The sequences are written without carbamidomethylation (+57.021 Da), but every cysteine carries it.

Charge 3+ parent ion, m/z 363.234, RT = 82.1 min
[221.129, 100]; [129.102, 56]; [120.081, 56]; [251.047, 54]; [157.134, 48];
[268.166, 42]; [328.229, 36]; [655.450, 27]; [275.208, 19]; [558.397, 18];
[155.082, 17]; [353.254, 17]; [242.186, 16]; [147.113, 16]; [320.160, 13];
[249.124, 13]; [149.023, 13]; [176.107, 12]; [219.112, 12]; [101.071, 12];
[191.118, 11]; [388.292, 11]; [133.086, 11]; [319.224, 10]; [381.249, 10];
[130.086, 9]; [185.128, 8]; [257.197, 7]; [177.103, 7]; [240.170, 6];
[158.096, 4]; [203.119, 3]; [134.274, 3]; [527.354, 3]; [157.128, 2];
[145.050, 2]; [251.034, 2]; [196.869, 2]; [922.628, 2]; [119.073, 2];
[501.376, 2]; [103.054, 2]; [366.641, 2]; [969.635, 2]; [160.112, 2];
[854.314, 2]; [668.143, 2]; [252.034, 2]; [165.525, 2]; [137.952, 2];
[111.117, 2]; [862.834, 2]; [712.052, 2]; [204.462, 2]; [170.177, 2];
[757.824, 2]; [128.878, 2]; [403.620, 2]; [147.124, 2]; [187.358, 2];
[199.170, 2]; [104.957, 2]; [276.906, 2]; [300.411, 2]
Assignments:
221.129,a(2)
129.102,y(1)-H2O
120.081,F immonium
157.134,int(AL-CO)
268.166,int(LPG)
328.229,y(6)²⁺
655.450,y(6)
275.208,y(2)
558.397,y(5)
155.082,int(PG)
242.186,int(IK)
147.113,y(1)
320.160,b(3)
249.124,b(2)
219.112,int(FA)
191.118,int(FA-CO)
388.292,y(3)
381.249,int(LPGI)
130.086,y(1)-NH3
185.128,int(AL)
257.197,y(2)-H2O
501.376,y(4)
First choice: TFALPGIIKK
How sure: 99%
PTMs: none | Calculated monoisotopic mass: 1086.6801 Da | Explained intensity: 73% | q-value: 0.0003 | Precursor neutral mass: 1086.680 Da | Order not shown by the fragments: T1-F2

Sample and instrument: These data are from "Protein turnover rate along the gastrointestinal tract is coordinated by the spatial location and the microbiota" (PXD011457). Biological source: Mus musculus. Experimental condition: fraction: SAX fraction pH 11. The protein sample was treated with trypsin for digestion. Frag. method: HCD.